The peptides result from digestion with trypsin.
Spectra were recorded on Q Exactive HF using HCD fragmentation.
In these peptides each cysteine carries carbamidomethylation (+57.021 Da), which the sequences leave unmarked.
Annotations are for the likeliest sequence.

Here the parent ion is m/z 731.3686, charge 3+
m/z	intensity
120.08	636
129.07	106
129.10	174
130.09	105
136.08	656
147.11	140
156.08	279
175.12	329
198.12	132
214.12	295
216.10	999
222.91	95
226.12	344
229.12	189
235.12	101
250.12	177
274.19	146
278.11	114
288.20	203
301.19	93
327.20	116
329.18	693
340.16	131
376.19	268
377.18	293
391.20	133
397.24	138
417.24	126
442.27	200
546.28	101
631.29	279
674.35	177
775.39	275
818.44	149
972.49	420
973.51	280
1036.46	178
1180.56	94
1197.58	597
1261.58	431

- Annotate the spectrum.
  216.10 = b2, 329.18 = b3, 136.08 = immonium Y, 1197.58 = y10-CH4SO, 1261.58 = y10, 226.12 = int. PQ, 175.12 = y1, 214.12 = int. VN, 377.18 = int. VNY, 631.29 = y10++, 775.39 = y6, 288.20 = y2, 442.27 = b4, 1036.46 = y8, 250.12 = int. NY-CO, 674.35 = y5, 818.44 = b7, 391.20 = int. NYL, 198.12 = int. PQ-CO, 340.16 = int. PQN, 417.24 = y3, 327.20 = int. IVN, 278.11 = int. NY, 546.28 = y4, 301.19 = a3

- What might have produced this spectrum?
  TNLIVNYLPQNM(+15.99)TQEELR
Probability: 99%

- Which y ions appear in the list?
  y1, y2, y3, y4, y5, y6, y8 and y10.

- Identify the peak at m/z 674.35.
  The ion at m/z 674.35 is y5, corresponding to the last 5 residues (QEELR), charge 1+.

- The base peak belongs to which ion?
  The ion at m/z 216.10 is b2, corresponding to the first 2 residues (TN), charge 1+.